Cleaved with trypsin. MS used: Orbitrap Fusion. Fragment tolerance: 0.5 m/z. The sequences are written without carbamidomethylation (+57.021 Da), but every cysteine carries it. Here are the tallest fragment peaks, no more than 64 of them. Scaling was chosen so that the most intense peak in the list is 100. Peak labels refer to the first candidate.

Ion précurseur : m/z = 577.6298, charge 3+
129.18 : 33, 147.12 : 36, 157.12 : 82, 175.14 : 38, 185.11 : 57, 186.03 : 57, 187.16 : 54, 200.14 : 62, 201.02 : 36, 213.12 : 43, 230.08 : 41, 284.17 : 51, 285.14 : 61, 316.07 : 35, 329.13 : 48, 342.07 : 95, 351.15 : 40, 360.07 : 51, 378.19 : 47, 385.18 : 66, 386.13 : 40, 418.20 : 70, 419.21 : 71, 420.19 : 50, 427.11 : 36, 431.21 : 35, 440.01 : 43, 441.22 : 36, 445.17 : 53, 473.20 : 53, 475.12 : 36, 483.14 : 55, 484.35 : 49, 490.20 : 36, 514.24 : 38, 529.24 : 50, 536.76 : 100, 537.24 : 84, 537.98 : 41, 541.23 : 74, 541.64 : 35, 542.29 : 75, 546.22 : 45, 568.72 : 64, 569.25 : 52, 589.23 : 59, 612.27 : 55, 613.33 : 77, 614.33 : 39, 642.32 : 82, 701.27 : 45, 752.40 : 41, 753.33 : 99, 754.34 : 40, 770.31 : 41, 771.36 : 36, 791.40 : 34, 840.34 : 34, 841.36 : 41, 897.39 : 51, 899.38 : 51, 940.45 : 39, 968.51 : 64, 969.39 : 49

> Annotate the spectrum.
642.32  y6
541.23  y5
385.18  y3
899.38  y8
284.17  y2
770.31  y7
230.08  b2
147.12  y1
490.20  b4

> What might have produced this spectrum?
QTM(+15.99)IQTLEQTGVTHK
Match confidence: 0.99

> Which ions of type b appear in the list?
b2 and b4.

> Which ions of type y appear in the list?
y1, y2, y3, y5, y6, y7 and y8.